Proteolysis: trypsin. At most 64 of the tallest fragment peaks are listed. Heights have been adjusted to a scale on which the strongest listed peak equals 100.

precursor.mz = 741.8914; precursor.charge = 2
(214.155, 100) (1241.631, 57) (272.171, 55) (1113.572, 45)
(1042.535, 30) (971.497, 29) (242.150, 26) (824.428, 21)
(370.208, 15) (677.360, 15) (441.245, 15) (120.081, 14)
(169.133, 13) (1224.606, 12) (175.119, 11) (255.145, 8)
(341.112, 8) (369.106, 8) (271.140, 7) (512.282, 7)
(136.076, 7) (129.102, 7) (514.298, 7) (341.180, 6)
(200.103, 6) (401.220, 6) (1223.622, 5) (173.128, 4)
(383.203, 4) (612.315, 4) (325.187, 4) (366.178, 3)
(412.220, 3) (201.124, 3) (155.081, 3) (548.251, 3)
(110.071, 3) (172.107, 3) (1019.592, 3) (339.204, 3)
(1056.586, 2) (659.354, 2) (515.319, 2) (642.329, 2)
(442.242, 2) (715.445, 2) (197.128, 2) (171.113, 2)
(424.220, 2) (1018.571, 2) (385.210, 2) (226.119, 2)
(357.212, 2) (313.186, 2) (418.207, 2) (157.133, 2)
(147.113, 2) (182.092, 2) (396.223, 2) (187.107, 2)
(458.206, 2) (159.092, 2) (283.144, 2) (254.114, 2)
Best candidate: (+57.02)-AIQAAFFYLEPR (confidence 0.60)
Observed mass: 1481.768 Da
Fragment assignments: 120.081 (F immonium); 136.076 (Y immonium); 172.107 (internal QA-CO); 175.119 (y1); 200.103 (internal QA); 214.155 (a2); 242.150 (b2); 255.145 (y2-NH3); 271.140 (internal QAA); 272.171 (y2); 313.186 (internal IQA); 370.208 (b3); 383.203 (y3-H2O); 418.207 (internal QAAF); 424.220 (b4-NH3); 441.245 (b4); 458.206 (internal FFY); 512.282 (b5); 514.298 (y4); 612.315 (y10-H2O++); 642.329 (b6-NH3); 659.354 (b6); 677.360 (y5); 824.428 (y6); 971.497 (y7); 1042.535 (y8); 1113.572 (y9); 1223.622 (y10-H2O); 1224.606 (y10-NH3); 1241.631 (y10)